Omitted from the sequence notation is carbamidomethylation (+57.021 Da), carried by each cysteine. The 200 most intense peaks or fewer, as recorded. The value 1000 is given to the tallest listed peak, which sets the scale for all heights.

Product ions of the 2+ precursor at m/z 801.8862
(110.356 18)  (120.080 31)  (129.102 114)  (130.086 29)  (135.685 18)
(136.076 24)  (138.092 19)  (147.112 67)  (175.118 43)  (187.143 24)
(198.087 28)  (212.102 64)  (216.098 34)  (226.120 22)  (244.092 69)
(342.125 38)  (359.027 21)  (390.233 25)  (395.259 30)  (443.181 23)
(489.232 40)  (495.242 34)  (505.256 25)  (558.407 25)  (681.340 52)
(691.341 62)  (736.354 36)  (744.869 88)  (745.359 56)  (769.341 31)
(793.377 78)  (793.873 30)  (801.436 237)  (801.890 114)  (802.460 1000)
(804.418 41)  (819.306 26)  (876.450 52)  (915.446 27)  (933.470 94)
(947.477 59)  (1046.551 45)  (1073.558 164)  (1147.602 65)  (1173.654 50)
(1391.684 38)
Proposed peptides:
  NPDETLEIWDKDK	0.99
PTMs: none; Molecular formula: C70H107N17O26; Bonds covered: 10 of 12; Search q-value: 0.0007; Stretches of unproven order: D3-E4, K11-D12
Marked peaks: 129.102 y1-18, 801.890 precursor^2+, 933.470 y7, 744.869 y12^2+, 793.377 precursor-17^2+, 147.112 y1, 1147.602 y9, 212.102 b2, 691.341 y5, 1046.551 y8, 804.418 y6, 1391.684 y11, 736.354 y12-17^2+, 793.873 precursor-17^2+ iso1, 130.086 y1-17, 915.446 y7-18, 390.233 y3, 505.256 y4

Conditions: Source species: Flavobacterium johnsoniae. Sample conditions: strain: CJ1827 (streptomycin-resistant derivative of ATCC 17061); material: cell lysate; medium: Casitone Yeast Extract (CYE); extract: anti-GFP co-immunoprecipitation after DSSO cross-linking. The digest was prepared with trypsin. Instrument = Q Exactive Plus. These are deconvoluted peaks, so an ion of higher charge, the precursor included, can appear at its 1+ m/z.